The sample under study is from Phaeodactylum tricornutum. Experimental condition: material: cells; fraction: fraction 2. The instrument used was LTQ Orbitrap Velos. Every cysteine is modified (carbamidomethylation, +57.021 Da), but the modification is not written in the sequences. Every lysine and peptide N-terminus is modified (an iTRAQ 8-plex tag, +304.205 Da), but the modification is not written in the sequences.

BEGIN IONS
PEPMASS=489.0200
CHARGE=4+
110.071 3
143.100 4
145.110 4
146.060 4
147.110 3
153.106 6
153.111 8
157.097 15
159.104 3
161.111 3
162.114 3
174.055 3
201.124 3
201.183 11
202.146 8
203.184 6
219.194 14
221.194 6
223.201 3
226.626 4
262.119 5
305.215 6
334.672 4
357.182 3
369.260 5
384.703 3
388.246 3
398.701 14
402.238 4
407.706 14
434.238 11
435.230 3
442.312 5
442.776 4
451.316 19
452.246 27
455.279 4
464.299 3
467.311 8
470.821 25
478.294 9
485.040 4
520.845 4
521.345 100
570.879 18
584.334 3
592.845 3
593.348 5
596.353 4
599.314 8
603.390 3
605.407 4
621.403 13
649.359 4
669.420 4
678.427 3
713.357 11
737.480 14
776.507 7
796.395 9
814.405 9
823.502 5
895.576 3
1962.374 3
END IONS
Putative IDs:
- ET(+79.97)EAPSAKK, probability 75%
- ETEAPS(+79.97)AKK, probability 15%
Fragment ions (first sequence):
521.345  y4++
451.316  y1
814.405  b5-H3PO4
305.215  whole tag
442.312  y2++
605.407  y6++